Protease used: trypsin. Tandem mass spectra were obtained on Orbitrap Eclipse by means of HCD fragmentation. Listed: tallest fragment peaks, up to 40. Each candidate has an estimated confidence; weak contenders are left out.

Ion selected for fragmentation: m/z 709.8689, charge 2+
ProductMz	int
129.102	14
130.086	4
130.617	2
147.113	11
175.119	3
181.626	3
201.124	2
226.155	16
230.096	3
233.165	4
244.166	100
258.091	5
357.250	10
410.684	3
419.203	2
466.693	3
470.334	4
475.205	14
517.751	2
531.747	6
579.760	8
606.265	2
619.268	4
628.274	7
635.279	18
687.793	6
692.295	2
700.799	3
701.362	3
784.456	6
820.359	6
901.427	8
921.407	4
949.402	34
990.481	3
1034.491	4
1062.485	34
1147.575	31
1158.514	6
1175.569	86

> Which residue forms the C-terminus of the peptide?
Lysine, written K.

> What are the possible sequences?
FRDTDGQELLPK
Assignment confidence: 0.99

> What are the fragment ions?
129.102: y1-H2O; 130.086: y1-NH3; 147.113: y1; 226.155: y2-H2O; 244.166: y2; 357.250: y3; 410.684: b7^2; 419.203: b3; 466.693: b8-NH3^2; 470.334: y4; 475.205: b8^2; 531.747: b9^2; 635.279: b5; 692.295: b6; 784.456: y7; 820.359: b7; 921.407: a8; 949.402: b8; 1034.491: a9; 1062.485: b9; 1147.575: a10; 1175.569: b10

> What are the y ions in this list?
y1, y2, y3, y4 and y7.

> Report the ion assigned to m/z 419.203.
The peak at m/z 419.203 is assigned to b3, which represents the first 3 residues (FRD), charge 1+.